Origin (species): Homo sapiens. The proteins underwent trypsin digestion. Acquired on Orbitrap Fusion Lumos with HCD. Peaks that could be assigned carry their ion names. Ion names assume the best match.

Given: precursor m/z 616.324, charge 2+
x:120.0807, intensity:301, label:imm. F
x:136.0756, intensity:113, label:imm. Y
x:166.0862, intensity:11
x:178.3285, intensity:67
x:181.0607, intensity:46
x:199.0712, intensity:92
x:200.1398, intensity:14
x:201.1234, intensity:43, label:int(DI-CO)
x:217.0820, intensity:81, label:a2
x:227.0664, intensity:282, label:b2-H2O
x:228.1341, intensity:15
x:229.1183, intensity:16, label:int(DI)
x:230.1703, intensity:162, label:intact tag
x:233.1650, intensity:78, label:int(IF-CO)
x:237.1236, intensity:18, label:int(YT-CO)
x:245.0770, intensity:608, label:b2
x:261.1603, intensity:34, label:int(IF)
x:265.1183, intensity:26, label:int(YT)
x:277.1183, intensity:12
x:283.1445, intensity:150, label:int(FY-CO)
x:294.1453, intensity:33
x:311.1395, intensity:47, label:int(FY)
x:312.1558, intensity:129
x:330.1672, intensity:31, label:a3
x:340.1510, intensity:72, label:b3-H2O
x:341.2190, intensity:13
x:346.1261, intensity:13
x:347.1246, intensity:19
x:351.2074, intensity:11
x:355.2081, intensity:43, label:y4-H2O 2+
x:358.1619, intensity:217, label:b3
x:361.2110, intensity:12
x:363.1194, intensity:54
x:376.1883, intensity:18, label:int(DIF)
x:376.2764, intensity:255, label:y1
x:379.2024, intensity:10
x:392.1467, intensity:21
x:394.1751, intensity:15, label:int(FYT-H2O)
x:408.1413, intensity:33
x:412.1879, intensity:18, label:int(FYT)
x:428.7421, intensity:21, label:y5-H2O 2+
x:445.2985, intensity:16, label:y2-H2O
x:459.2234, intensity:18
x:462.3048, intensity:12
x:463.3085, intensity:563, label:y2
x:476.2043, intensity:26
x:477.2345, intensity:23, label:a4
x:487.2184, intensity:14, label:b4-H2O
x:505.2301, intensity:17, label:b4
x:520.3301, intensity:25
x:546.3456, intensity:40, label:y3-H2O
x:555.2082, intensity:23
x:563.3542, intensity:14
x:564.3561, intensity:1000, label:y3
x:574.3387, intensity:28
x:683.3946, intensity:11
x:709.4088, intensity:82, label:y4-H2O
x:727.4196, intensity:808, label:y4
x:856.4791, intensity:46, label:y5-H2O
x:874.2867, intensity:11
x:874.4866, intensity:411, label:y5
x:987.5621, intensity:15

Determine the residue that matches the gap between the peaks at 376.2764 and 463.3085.
The observed gap, 87.0321, agrees with the residue mass of serine (S), 87.0320.

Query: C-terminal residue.
K, lysine.

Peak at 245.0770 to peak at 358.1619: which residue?
The residue mass of leucine or isoleucine (L/I) is 113.0841, which matches the gap of 113.0849.

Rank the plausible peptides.
1) EDIFYTSK[TMT6plex]	99%

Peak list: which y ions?
y1, y2, y3, y4 and y5.

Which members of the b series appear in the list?
b2, b3 and b4.

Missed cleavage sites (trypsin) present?
None were missed.